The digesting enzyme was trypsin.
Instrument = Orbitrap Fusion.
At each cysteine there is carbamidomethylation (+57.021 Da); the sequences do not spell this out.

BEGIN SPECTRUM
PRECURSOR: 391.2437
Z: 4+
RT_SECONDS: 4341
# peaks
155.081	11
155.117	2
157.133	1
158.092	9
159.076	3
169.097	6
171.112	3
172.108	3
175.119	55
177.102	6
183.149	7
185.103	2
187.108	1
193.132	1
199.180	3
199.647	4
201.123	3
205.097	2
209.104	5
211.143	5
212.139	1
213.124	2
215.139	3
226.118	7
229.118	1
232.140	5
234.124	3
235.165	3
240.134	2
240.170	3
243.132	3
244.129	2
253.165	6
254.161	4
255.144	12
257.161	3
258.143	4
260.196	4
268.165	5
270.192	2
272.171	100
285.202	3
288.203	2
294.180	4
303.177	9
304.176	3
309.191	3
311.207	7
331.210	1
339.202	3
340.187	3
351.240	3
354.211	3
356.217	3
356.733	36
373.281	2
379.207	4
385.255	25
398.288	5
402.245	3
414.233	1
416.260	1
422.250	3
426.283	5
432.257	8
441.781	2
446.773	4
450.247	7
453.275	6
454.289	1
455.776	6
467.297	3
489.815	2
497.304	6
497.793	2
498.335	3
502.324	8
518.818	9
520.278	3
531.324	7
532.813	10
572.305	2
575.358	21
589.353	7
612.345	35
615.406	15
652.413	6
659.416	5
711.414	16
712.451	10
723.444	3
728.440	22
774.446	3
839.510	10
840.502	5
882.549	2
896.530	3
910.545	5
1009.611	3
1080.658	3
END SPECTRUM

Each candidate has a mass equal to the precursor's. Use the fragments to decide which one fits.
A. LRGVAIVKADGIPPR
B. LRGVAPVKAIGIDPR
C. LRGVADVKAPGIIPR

C fits best. Matched b and y ions stand at 5 for A, 4 for B and 16 for C.

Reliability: 99%
Ion assignments: 175.119 is y1+ | 272.171 is y2+ | 385.255 is y3+ | 193.132 is y3++ | 498.335 is y4+ | 652.413 is y6+ | 723.444 is y7+ | 270.192 is b2+ | 426.283 is b4+ | 612.345 is b6+ | 711.414 is b7+ | 839.510 is b8+ | 910.545 is b9+ | 455.776 is b9++ | 532.813 is b11++ | 589.353 is b12++ | 158.092 is y1-NH3+ | 254.161 is y2-H2O+ | 255.144 is y2-NH3+ | 467.297 is y9-NH3++ | 253.165 is b2-NH3+ | 446.773 is b9-H2O++ | 398.288 is a4+ | 882.549 is a9+ | 155.081 is internal PG | 169.097 is internal AP | 171.112 is internal VA | 183.149 is internal IP-CO | 211.143 is internal IP | 226.118 is internal APG | 268.165 is internal PGI | 339.202 is internal APGI | 354.211 is internal KAPG | 414.233 is internal ADVK
Apparently also in the isolation window: HALGAMGFDKVTGVR (4+, m/z 390.46): 209.104 is b2+ | 331.210 is y3+ | 379.207 is b4+ | 432.257 is y4+ | 450.247 is b5+ | 531.324 is y5+ | 659.416 is y6+ | 774.446 is y7+